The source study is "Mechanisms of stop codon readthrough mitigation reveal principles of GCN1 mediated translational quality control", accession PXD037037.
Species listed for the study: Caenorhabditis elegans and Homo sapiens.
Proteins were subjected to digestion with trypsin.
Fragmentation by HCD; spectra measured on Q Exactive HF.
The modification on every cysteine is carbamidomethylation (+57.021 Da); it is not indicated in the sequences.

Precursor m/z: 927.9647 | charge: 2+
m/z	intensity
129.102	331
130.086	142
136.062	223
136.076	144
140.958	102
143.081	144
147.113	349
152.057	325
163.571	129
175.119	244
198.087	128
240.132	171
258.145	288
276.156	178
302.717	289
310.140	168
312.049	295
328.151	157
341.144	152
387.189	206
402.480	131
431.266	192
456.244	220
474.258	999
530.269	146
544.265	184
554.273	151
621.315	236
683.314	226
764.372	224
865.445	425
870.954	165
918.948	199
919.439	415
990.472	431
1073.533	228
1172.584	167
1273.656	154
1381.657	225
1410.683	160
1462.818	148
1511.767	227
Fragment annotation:
* 147.113 = y1
* 276.156 = y2
* 474.258 = y4
* 621.315 = y5
* 865.445 = y7
* 1073.533 = y9
* 1273.656 = y11
* 1511.767 = y13
* 870.954 = y15++
* 683.314 = b6
* 919.439 = b8
* 990.472 = b9
* 544.265 = b10++
* 1381.657 = b12
* 129.102 = y1-H2O
* 130.086 = y1-NH3
* 258.145 = y2-H2O
* 456.244 = y4-H2O
* 198.087 = b2-H2O
* 764.372 = b7-H2O
* 918.948 = precursor-H2O++
* 310.140 = internal-PTE-H2O
* 328.151 = internal-PTE
Sequence: NTQTHTVHAPFFPTEK
How sure: very high
Mods: none | Molecular formula: C84H123N23O25 | Error: +4.7 ppm | Share of listed intensity explained: 64% | Bond coverage: 12 of 15 | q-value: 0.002 | Taxon: Caenorhabditis elegans | Measured neutral mass: 1853.915 Da